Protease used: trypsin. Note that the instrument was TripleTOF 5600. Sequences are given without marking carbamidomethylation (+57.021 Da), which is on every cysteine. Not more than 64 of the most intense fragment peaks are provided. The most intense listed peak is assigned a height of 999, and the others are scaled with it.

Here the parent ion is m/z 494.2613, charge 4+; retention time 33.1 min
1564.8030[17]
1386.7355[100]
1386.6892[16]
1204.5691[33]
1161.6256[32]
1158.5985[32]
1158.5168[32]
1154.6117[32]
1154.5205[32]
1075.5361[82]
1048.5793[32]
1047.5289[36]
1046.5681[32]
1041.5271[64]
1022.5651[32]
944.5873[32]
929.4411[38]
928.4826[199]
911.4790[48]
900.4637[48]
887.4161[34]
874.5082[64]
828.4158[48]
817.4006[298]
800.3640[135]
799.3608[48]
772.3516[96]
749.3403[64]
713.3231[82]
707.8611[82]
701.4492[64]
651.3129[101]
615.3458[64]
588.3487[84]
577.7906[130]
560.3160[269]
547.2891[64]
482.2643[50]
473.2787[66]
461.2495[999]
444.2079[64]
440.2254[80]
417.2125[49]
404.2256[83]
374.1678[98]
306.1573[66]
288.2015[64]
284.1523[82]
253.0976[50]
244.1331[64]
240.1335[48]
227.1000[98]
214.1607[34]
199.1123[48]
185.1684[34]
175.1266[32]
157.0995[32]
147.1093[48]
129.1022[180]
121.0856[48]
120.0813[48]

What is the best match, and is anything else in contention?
{"RPGELCSKPEFIVGGATR": "99%"}

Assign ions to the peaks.
y4 (404.2256) | y5 (461.2495) | y6 (560.3160) | y10 (1046.5681) | b4 (440.2254) | b7 (800.3640) | b8 (928.4826) | b10++ (577.7906) | b11++ (651.3129) | b12++ (707.8611) | b17++ (900.4637) | imm. F (120.0813)

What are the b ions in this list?
b4, b7, b8, b10, b11, b12 and b17.